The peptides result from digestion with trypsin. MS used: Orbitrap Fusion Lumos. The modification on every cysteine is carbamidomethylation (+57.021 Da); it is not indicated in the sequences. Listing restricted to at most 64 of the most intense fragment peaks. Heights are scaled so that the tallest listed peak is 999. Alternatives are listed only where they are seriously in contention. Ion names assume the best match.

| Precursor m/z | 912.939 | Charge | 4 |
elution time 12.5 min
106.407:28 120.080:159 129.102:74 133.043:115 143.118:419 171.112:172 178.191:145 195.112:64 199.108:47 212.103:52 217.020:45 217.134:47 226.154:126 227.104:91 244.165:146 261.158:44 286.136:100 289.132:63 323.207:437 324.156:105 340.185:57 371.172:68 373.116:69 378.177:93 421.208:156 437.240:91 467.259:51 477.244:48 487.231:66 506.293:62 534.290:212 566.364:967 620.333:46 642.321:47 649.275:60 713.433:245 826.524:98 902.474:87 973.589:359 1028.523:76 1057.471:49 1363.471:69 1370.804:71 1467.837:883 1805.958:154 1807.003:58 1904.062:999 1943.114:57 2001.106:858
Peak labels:
| m/z | ion |
|---|---|
| 120.080 | imm. F |
| 129.102 | y1-18 |
| 133.043 | imm. C(cam) |
| 143.118 | a2 |
| 171.112 | b2 |
| 195.112 | int PP |
| 199.108 | int PT |
| 212.103 | int PGG |
| 226.154 | y2-18 |
| 227.104 | int PE |
| 244.165 | y2 |
| 261.158 | int FI |
| 286.136 | b3 |
| 289.132 | int CK |
| 323.207 | int PPK |
| 324.156 | int PPE |
| 340.185 | int PEL |
| 373.116 | int PCD |
| 378.177 | b7-17(2+) |
| 421.208 | int PPPE |
| 437.240 | int PPEL |
| 487.231 | int PTCK |
| 534.290 | int PPPEL |
| 566.364 | y5 |
| 713.433 | y6 |
| 826.524 | y7 |
| 973.589 | y8 |
| 1370.804 | y13 |
| 1467.837 | y14 |
| 1807.003 | y17 |
| 1904.062 | y18 |
| 2001.106 | y19 |
Top candidate: AVDPTCKPSPCDCCPPPELPGGPSVFIFPPKPK, strong
Modified residues: only the fixed ones; Theoretical neutral mass: 3647.7285 Da; Cleavages seen: 12 of 32; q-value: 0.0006; Precursor neutral mass: 3647.727 Da; Order not shown by the fragments: A1-V2, P4-C14, P17-L19, G21-V25, P29-K31, P32-K33